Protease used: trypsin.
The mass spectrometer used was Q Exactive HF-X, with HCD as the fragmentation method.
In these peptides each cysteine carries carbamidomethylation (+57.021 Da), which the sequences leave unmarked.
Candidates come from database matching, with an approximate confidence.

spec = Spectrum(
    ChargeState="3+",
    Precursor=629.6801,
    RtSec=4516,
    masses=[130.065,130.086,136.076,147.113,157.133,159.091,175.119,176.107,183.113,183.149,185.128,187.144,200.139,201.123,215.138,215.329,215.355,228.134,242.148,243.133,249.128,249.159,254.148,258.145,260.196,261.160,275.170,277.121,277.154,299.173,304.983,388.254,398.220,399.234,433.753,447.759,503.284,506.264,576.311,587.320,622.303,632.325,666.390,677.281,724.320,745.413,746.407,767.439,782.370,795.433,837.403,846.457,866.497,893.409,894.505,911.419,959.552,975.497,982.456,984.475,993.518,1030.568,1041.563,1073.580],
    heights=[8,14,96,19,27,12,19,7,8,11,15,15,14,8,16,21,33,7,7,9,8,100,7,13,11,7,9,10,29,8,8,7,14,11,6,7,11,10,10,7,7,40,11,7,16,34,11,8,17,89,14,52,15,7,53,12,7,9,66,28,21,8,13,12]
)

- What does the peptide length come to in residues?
  Residue count: 16.

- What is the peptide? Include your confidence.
  IERPIGEVFTLEDIQK, firm, 99%

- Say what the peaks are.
  * 130.09 = y1-17
* 147.11 = y1
* 215.14 = a2
* 243.13 = b2
* 258.15 = y2-17
* 275.17 = y2
* 388.25 = y3
* 398.22 = b7^2+
* 399.23 = b3
* 447.76 = b8^2+
* 503.28 = y4
* 632.33 = y5
* 666.39 = b6
* 745.41 = y6
* 767.44 = a7
* 795.43 = b7
* 846.46 = y7
* 894.51 = b8
* 975.50 = y8-18
* 993.52 = y8
* 1041.56 = b9

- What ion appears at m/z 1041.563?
  Ion: b9. m/z: 1041.563. Corresponds to the first 9 residues (IERPIGEVF), charge 1+.